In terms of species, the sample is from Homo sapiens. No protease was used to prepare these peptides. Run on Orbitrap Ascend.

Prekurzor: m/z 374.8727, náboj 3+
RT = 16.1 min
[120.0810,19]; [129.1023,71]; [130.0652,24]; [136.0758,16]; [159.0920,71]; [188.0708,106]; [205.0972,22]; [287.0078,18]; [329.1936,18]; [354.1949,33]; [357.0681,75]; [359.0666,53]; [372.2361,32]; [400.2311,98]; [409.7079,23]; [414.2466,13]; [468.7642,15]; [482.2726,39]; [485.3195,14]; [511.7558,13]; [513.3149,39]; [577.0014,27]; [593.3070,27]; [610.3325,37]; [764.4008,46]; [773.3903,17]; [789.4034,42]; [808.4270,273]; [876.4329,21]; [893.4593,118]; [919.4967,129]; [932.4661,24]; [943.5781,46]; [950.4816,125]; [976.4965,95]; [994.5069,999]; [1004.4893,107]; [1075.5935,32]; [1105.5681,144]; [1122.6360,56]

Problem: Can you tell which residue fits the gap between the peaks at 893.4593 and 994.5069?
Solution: The peaks are 101.0476 apart, matching threonine (T) with residue mass 101.0477.

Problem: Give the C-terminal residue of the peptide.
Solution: It is tryptophan (W).

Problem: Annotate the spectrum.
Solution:
205.0972: y1
893.4593: y7
994.5069: y8
159.0920: b3++
789.4034: y6-NH3
876.4329: y7-NH3
976.4965: y8-H2O
400.2311: b7-H2O++

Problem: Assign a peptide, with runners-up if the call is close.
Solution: KTSSRRTTW (confidence 99%)

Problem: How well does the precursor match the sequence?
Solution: The m/z calculates to 374.8720, so the error is +1.9 ppm.